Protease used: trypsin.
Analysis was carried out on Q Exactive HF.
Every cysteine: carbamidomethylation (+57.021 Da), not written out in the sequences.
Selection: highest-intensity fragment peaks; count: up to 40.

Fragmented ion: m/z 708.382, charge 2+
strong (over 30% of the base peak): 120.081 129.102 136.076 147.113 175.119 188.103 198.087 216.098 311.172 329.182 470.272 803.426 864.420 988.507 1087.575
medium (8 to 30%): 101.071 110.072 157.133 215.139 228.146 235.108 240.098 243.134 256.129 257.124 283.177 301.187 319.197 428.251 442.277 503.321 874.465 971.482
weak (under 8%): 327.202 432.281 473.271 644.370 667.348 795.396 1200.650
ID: NTLVNAGQDALTAK [99%]
Theoretical neutral mass: 1414.7416 Da | Explained intensity: 64% | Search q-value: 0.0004 | Neutral mass: 1414.749 Da
Matched peaks:
101.071: imm. Q
129.102: y_1-H2O
147.113: y_1
188.103: a_2
198.087: b_2-H2O
215.139: TL internal
216.098: b_2
257.124: AGQ internal
301.187: a_3
311.172: b_3-H2O
319.197: y_3
327.202: LVN internal
329.182: b_3
428.251: b_4
432.281: y_4
503.321: y_5
803.426: y_8
874.465: y_9
971.482: y_10-NH3
988.507: y_10
1087.575: y_11
1200.650: y_12